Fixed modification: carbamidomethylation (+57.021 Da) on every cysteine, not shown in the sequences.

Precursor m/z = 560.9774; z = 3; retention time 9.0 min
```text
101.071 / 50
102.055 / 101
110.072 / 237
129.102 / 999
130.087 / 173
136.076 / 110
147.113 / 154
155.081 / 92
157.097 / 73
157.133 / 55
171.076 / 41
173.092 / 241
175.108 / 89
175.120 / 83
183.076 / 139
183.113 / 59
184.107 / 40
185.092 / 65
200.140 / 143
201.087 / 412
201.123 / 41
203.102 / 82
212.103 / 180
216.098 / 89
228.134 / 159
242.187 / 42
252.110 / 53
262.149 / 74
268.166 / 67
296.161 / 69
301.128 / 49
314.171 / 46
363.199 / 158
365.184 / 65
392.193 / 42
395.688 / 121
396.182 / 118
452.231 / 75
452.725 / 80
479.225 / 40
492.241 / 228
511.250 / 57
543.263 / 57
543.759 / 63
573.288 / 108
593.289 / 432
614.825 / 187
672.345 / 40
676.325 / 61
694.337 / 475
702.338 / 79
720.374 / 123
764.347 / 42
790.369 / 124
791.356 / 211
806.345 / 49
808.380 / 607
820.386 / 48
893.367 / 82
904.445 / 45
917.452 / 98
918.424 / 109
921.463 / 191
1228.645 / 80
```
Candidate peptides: {"IKPNPTISKEPEAEK": 0.90}
PTMs: none | Precursor error: +0.6 ppm | Share of listed intensity explained: 25% | Backbone bonds with an ion: 6 of 14 | Taxon: Saccharomyces cerevisiae | Observed mass: 1679.910 Da | Order not fixed by the main ion series: I1-K2, P3-N4, P5-I7, S8-K9, P11-E14
Explained peaks: 147.113: y1, 573.288: y5, 702.338: y6, 917.452: y8, 1228.645: y11, 614.825: y11 2+, 720.374: y13 2+, 242.187: b2, 129.102: y1-H2O, 130.087: y1-NH3, 102.055: immonium E

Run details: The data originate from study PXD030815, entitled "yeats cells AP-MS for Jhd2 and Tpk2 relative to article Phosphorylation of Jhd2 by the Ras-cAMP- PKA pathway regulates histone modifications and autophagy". The sample was taken from Saccharomyces cerevisiae. The protein sample was treated with trypsin for digestion. These are HCD spectra acquired on Q Exactive HF.